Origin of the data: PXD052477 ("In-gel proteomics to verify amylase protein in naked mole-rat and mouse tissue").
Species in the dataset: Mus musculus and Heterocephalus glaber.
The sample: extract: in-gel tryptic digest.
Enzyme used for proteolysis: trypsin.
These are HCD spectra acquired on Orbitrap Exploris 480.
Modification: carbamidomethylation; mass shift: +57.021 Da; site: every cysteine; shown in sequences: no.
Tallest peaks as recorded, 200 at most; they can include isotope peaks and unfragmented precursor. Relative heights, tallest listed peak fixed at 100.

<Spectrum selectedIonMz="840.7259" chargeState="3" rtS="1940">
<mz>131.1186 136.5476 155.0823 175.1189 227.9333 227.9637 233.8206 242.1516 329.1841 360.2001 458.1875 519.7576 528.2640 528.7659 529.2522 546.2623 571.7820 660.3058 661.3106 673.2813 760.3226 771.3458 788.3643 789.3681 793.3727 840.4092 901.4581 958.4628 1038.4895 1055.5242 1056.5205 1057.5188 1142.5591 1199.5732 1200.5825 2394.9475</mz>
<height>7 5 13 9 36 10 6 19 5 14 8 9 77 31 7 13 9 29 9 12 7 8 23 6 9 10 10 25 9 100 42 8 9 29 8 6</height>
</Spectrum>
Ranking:
1. LQSTEFSPSGSEAGSPGLQNGEGQR (confidence 99%)
Formula: C103H162N32O42
Calculated monoisotopic mass: 2519.1524 Da
Mass error: +1.4 ppm
Cleavages seen: 13 of 24
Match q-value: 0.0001
Protein: Dematin (Dmtn, Q9WV69)
Residues: 301-325
Residues the ladder does not order: L1-Q2, T4-S7, P8-A13, G21-E22, G23-Q24
Explained peaks:
y1 175.1189
y3 360.2001
y5 546.2623
y6 660.3058
y7 788.3643
y8 901.4581
y9 958.4628
y10 1055.5242
y10^2 528.2640
y11 1142.5591
y11^2 571.7820
y12 1199.5732
b2 242.1516
b3 329.1841
b7 793.3727
y7-NH3 771.3458
y10-NH3 1038.4895
y10-NH3^2 519.7576
PG internal 155.0823
PSGSE internal 458.1875
y10^2 isotope 528.7659
y6 isotope 661.3106
y7 isotope 789.3681
y10 isotope 1056.5205
y10 2nd isotope 1057.5188
y12 isotope 1200.5825